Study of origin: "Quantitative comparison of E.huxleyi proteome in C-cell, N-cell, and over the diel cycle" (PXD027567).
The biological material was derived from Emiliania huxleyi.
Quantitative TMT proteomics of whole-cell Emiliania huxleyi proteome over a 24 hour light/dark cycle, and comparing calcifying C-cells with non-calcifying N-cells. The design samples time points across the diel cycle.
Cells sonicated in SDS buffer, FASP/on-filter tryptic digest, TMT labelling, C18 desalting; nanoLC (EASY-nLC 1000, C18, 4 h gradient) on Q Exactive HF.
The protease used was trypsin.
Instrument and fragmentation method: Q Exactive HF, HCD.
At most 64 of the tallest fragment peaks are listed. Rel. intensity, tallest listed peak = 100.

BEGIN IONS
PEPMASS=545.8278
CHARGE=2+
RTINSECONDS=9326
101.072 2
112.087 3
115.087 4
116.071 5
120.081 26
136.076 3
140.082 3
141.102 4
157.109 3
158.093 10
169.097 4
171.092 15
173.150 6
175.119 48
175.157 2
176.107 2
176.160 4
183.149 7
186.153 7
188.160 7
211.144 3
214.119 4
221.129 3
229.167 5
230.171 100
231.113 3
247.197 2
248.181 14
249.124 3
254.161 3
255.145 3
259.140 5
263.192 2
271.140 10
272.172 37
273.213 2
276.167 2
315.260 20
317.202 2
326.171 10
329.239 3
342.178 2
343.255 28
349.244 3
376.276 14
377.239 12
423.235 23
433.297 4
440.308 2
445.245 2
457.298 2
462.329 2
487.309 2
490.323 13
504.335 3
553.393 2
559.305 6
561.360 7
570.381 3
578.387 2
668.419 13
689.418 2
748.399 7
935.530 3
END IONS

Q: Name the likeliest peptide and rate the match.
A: [+229.1629]-LPLDFTR [0.99]

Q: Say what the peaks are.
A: Imm-R-NH3 112.087; Imm-F 120.081; y1-H2O 157.109; y1-NH3 158.093; y1 175.119; tag ion 230.171; y2-NH3 259.140; y2 276.167; a1 315.260; internal-PLD 326.171; b1 343.255; y3 423.235; b2 440.308; b3 553.393; b4 668.419; y6 748.399

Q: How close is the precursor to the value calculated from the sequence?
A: Theory gives m/z 545.8265; the error is then +2.3 ppm.

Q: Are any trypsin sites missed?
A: There are none.

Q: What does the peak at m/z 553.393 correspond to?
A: m/z: 553.393 | Ion: b3 | Description: the first 3 residues (LPL), charge 1+

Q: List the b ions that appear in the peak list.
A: b1, b2, b3 and b4.